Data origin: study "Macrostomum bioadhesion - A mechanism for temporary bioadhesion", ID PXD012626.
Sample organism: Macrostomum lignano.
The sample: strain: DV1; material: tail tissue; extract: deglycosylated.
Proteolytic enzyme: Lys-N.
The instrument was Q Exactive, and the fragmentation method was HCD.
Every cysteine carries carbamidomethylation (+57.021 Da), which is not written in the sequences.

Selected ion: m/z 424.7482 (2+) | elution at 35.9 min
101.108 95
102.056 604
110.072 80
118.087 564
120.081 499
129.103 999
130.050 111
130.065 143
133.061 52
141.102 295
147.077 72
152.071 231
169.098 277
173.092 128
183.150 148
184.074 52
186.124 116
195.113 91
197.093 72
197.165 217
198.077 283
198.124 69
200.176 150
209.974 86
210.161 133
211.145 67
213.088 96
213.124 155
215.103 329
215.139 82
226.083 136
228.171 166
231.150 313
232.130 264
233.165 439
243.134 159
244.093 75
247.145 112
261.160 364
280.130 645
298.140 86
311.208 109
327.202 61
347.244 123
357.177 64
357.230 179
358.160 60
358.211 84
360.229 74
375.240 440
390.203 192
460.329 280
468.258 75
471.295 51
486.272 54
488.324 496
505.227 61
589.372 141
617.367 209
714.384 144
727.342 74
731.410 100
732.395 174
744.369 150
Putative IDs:
1. KVFLENV: 99%
Elemental formula: C40H65N9O11; Theoretical neutral mass: 847.4804 Da; Precursor mass error: +1.8 ppm; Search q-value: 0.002; Measured neutral mass: 847.482 Da
Assigned peaks:
- y1, 118.087
- y2, 232.130
- b2, 228.171
- b3, 375.240
- b4, 488.324
- b5, 617.367
- b6, 731.410
- y2-NH3, 215.103
- b2-H2O, 210.161
- b2-NH3, 211.145
- b3-H2O, 357.230
- b3-NH3, 358.211
- b4-NH3, 471.295
- b6-NH3, 714.384
- a1, 101.108
- a2, 200.176
- a3, 347.244
- a4, 460.329
- a5, 589.372
- int. LEN, 357.177
- int. VFL, 360.229
- int. FLE, 390.203
- immonium E, 102.056
- immonium F, 120.081